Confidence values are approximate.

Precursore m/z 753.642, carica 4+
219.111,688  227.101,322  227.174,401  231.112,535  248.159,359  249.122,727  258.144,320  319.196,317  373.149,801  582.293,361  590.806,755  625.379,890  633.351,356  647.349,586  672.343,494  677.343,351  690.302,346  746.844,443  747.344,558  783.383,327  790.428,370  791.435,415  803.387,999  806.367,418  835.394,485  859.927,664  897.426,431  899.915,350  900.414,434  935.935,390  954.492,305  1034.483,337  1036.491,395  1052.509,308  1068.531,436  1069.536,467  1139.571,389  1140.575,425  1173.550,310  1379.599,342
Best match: KFVIHPETNNLILIETDHNAYTEATK
Estimated probability: 0.90
Other possibilities: none found
Modifications: none | Theoretical neutral mass: 3010.5400 Da | Share of listed intensity explained: 41% | Bonds covered: 11 of 25 | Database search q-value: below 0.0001 | Organism: Sparus aurata
Peak identities: 248.159 y2+, 319.196 y3+, 582.293 b10-NH3++, 590.806 b10++, 625.379 b5+, 647.349 b11++, 690.302 y12++, 746.844 y13++, 747.344 y13++ 13C, 783.383 y7+, 803.387 y14++, 859.927 y15++, 897.426 y8+, 1034.483 y9+, 1379.599 y12+

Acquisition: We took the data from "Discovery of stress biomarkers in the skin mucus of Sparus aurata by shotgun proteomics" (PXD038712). Source species: Sparus aurata. The sample: material: skin mucus; treatment: hypoxia. The peptides result from digestion with trypsin. The experiment used Q Exactive as its mass spectrometer.